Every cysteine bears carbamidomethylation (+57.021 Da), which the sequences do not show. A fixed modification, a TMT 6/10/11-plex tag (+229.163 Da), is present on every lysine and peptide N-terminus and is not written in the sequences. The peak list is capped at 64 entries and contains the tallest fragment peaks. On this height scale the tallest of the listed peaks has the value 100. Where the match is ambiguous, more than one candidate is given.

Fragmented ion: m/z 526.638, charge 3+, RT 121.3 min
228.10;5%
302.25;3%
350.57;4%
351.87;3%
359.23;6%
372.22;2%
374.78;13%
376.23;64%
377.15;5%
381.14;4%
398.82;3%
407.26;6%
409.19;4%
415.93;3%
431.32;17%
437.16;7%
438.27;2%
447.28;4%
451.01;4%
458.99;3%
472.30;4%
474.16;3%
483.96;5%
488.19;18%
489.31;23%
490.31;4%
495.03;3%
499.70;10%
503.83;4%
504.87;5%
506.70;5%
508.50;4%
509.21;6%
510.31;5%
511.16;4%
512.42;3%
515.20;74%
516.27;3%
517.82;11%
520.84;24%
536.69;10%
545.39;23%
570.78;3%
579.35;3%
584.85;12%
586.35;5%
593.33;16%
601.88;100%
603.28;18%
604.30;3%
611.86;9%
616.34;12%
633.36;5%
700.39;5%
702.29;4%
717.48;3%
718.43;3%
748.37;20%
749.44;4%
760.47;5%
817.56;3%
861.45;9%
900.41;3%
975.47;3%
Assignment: EIEM[+15.9949]LNNLK, almost certain
Monoisotopic mass: 1576.8900 Da
Explained intensity: 54%
Species: Homo sapiens
Precursor neutral mass: 1576.892 Da
Order taken from the database: E1-M4
Assignments: 376.23 (y(1)+); 489.31 (y(2)+); 603.28 (y(3)+); 717.48 (y(4)+); 415.93 (y(5)++); 748.37 (b(4)+); 374.78 (b(4)++); 861.45 (b(5)+); 431.32 (b(5)++); 975.47 (b(6)+); 488.19 (b(6)++); 545.39 (b(7)++); 601.88 (b(8)++); 586.35 (y(3)-NH3+); 520.84 (p-H2O+++); 377.15 (y(1)+ iso1); 490.31 (y(2)+ iso1); 604.30 (y(3)+ iso1); 749.44 (b(4)+ iso1)

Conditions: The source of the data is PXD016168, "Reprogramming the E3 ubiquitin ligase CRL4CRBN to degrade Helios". Sample species: Homo sapiens. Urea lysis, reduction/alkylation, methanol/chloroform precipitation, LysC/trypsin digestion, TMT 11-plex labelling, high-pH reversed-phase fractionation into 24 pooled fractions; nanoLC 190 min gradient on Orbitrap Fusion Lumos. Recorded for this sample: run type: fraction series; strain: Jurkat; material: cells; health: T-cell acute lymphoblastic leukemia cell line; time: 4 hours; tmt channels: vehicle (DMSO) x3, ALV1 1 µM, ALV2 1 µM; fraction: 3. Digestion of the proteins employed trypsin. Spectra were acquired by CID fragmentation; the instrument was Orbitrap Fusion Lumos. The fragment scans are low resolution (about ±0.5 m/z).